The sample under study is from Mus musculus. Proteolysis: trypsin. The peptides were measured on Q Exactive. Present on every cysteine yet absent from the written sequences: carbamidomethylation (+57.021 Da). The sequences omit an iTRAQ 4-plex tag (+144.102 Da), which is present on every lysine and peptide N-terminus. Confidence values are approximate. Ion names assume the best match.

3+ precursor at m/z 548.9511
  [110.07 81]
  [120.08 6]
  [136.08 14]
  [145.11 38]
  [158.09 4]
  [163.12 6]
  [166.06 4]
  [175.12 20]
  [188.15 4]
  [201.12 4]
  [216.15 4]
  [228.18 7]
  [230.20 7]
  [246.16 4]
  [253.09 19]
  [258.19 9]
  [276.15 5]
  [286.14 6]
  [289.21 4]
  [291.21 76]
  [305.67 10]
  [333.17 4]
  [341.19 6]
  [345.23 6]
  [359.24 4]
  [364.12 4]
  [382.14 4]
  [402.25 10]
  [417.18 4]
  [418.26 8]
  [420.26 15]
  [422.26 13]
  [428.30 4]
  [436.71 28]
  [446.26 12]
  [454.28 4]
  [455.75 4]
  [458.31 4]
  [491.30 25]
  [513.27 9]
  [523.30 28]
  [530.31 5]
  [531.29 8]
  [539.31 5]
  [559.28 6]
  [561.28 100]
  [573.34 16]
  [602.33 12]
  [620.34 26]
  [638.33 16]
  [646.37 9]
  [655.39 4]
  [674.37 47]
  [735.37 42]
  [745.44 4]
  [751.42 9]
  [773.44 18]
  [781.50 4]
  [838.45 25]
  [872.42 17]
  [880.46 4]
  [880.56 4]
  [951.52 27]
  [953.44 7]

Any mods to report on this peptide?
Nope.

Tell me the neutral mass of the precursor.
Multiplying (m/z − 1.00728) by 3 gives a neutral mass of 1643.831 Da.

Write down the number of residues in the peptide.
Peptide length = 12 residues.

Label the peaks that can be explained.
y_1 +K	291.21
y_2 +E	420.26
y_3 +A	491.30
y_4 +E	620.34
y_5 +D	735.37
y_6 +H	872.42
y_6++	436.71
b_1 +M	276.15
b_2 +G	333.17
b_3 +I	446.26
b_4 +D	561.28
b_5 +L	674.37
b_6 +V	773.44
b_7++ +H	455.75
b_8++ +D	513.27
y_2-H2O	402.25
y_4-H2O	602.33
a_3	418.26
a_5	646.37
a_6	745.44
int HD	253.09
int GID	286.14
int HDE-H2O	364.12
int HDE	382.14
H immonium	110.07
tag ion	145.11

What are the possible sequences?
MGIDLVHDEAEK
Conf.: 90%

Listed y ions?
y1, y2, y3, y4, y5 and y6.

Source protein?
Tektin-3 (Tekt3, Q6X6Z7), residues 206 to 217.

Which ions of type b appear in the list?
b1, b2, b3, b4, b5, b6, b7 and b8.